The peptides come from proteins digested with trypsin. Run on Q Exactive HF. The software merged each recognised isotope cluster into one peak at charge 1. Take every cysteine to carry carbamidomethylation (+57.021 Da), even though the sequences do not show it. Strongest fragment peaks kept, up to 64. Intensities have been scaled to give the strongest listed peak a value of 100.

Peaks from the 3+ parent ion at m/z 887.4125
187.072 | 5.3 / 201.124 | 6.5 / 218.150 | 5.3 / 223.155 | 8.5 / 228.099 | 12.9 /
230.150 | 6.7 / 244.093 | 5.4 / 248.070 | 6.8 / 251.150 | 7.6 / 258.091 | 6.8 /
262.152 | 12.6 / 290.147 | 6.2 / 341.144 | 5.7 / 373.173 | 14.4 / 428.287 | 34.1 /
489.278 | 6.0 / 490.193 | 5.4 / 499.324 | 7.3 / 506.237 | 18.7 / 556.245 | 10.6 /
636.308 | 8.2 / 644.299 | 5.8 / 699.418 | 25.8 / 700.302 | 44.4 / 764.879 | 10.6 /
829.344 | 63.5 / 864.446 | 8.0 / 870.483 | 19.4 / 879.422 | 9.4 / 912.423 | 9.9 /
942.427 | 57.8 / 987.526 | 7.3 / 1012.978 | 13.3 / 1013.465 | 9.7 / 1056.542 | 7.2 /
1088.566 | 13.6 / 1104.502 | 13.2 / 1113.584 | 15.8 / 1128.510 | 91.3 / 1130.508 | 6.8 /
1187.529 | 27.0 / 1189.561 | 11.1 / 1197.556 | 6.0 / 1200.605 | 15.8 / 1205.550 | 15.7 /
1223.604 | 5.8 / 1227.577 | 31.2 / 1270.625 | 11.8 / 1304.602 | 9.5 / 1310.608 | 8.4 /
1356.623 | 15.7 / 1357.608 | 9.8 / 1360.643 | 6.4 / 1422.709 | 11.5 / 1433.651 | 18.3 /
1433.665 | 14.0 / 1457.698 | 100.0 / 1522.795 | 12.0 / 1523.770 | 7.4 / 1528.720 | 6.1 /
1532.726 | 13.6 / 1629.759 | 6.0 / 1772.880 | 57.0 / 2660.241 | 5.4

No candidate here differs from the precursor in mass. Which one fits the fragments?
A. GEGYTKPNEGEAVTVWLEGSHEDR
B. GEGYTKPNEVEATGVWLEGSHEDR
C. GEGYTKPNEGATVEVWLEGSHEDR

C - GEGYTKPNEGATVEVWLEGSHEDR. Series b and y, matched ions: 13 for A, 13 for B and 17 for C.

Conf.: secure, 99%
Peak assignments:
290.147  y2
556.245  y4
700.302  y6
829.344  y7
942.427  y8
1128.510  y9
1227.577  y10
1356.623  y11
1012.978  y18^2
187.072  b2
244.093  b3
636.308  b6
1104.502  b11
1205.550  b12
1304.602  b13
1433.651  b14
1532.726  b15
490.193  b5-18
1187.529  b12-18
644.299  b13-17^2
2660.241  precursor
201.124  int TV
230.150  int TK
341.144  int PNE